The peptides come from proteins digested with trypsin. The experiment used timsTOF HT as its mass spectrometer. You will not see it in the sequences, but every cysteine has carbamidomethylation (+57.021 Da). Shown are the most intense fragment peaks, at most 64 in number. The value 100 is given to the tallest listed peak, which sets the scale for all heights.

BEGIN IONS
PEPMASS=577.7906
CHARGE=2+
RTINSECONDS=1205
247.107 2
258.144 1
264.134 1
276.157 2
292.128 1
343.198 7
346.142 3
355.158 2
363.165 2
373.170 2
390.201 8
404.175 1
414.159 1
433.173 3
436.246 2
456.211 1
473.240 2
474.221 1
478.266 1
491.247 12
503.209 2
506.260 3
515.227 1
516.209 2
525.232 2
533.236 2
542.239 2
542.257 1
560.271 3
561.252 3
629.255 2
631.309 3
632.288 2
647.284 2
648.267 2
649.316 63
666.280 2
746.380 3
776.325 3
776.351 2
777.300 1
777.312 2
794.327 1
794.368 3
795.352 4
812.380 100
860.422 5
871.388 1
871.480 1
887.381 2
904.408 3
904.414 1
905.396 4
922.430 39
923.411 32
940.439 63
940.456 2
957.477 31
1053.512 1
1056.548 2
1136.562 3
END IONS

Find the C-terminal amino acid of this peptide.
It is lysine (K).

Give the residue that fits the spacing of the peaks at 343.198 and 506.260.
Gap 163.062: tyrosine (Y), residue mass 163.063.

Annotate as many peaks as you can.
y2 +EK	276.157
y3 +N	390.201
y4 +T	491.247
y6 +AS	649.316
y7 +Y	812.380
y8 +Q	940.439
y9 +L	1053.512
b3 +TLQ	343.198
b4 +Y	506.260
y2-H2O	258.144
y3-NH3	373.170
y4-H2O	473.240
y4-NH3	474.221
y5-NH3	561.252
y6-H2O	631.309
y6-NH3	632.288
y7-H2O	794.368
y7-NH3	795.352
y8-H2O	922.430
y8-NH3	923.411
b5-NH3	560.271
a4	478.266
int. QY-CO	264.134
int. QY	292.128
int. QYA	363.165

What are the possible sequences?
TLQYASTNEK
Estimated confidence: 0.99

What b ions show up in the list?
b3 and b4.

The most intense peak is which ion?
The signal at m/z 812.380 corresponds to y7, namely the last 7 residues (YASTNEK), charge 1+.